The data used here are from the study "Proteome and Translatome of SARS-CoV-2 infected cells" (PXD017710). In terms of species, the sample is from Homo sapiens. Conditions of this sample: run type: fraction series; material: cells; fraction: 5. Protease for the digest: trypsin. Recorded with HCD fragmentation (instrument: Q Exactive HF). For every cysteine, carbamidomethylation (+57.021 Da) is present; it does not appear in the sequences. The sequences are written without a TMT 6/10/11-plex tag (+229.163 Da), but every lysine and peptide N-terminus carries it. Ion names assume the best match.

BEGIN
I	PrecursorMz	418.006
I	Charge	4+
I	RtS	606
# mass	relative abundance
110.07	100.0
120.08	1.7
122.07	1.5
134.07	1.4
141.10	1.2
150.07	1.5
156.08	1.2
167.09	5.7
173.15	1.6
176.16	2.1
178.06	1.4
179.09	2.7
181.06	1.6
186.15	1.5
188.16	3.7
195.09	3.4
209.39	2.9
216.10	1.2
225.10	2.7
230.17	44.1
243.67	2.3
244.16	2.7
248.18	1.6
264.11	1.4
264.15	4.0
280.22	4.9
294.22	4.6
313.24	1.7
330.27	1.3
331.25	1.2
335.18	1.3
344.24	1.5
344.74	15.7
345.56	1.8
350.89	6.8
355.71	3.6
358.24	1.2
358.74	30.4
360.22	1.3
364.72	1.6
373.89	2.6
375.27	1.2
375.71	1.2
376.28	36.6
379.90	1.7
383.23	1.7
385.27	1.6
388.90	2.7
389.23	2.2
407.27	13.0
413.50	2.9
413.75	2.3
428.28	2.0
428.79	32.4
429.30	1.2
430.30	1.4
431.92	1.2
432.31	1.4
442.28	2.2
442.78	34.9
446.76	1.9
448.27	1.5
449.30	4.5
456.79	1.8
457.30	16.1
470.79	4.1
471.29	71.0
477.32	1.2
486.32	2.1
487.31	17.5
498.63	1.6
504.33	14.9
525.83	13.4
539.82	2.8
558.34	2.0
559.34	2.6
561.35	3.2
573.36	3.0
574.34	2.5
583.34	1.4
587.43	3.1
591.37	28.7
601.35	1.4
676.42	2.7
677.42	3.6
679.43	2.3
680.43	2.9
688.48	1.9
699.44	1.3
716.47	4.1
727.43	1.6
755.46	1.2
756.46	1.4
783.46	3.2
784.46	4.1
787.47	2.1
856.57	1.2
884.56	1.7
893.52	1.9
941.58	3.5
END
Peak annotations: 110.07 [imm H]; 167.09 [GH-CO internal]; 195.09 [GH internal]; 216.10 [SQ internal]; 225.10 [HS internal]; 230.17 [tag ion]; 244.16 [y2-NH3^2]; 294.22 [b1^2]; 355.71 [y4-H2O^2]; 358.74 [b2^2]; 360.22 [b6^3]; 364.72 [y4^2]; 376.28 [y1]; 389.23 [b7^3]; 407.27 [b3^2]; 413.50 [prec-H2O^4]; 413.75 [prec-H2O^4+i]; 431.92 [b8^3]; 442.78 [b4^2]; 471.29 [b5^2]; 486.32 [y2-H2O]; 487.31 [y2-NH3]; 504.33 [y2]; 539.82 [b6^2]; 573.36 [y3-H2O]; 574.34 [y3-NH3]; 583.34 [b7^2]; 587.43 [b1]; 591.37 [y3]; 688.48 [a2]; 699.44 [b2-NH3]; 716.47 [b2]; 856.57 [a4]; 884.56 [b4]; 941.58 [b5]
First choice: KEPAGHSQK [99%]
Modifications: only the fixed ones; Chemical formula: C65[13C]12H128N17[15N]3O20; Calculated mass: 1667.9927 Da; Backbone bonds with an ion: 8 of 8; Protein match: Protein RRP5 homolog (PDCD11, Q14690); Species: Homo sapiens; Neutral mass: 1667.995 Da